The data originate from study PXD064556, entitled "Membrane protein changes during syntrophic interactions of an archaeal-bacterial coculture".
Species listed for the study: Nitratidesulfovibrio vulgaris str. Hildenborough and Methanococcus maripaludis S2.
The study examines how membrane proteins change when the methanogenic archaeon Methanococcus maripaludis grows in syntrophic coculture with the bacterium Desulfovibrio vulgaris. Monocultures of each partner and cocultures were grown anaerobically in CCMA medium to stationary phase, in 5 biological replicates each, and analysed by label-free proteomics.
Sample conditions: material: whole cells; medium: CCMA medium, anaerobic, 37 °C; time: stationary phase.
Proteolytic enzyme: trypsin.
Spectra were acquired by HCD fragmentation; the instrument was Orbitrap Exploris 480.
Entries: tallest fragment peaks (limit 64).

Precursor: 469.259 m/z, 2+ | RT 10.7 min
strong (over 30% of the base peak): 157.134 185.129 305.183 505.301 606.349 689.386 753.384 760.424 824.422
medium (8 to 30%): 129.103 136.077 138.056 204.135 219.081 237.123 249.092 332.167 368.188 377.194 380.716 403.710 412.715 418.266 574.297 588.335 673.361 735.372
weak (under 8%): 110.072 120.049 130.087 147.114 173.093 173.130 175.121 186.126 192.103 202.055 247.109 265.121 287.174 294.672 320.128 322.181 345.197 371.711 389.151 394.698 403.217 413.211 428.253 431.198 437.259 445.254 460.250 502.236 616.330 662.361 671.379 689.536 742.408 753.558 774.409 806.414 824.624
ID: IAM[Oxidation]TSITGK, almost certain
Modified residues: oxidation on M3
Theoretical neutral mass: 936.4950 Da
Bonds covered: 8 of 8
Measured neutral mass: 936.503 Da
Residues the ladder does not order: none
Fragment assignments: y1-H2O = 129.103 | y1-NH3 = 130.087 | y1 = 147.114 | a2 = 157.134 | b2 = 185.129 | y2-H2O = 186.126 | y2 = 204.135 | int. AM[Oxidation] = 219.081 | int. M[Oxidation]T = 249.092 | y3-H2O = 287.174 | y6-H2O 2+ = 294.672 | y3 = 305.183 | int. AM[Oxidation]T = 320.128 | b3 = 332.167 | y7-CH4SO 2+ = 345.197 | y7-H2O 2+ = 368.188 | y7 2+ = 377.194 | y8-CH4SO 2+ = 380.716 | int. TSIT = 403.217 | y8-H2O 2+ = 403.710 | y8 2+ = 412.715 | y4 = 418.266 | prec-CH4SO 2+ = 437.259 | prec-H2O 2+ = 460.250 | b5-H2O = 502.236 | y5 = 505.301 | y6-H2O = 588.335 | y6 = 606.349 | y7-CH4SO = 689.386 | y7-H2O = 735.372 | y7 = 753.384 | y8-CH4SO = 760.424 | y8-H2O = 806.414 | y8 = 824.422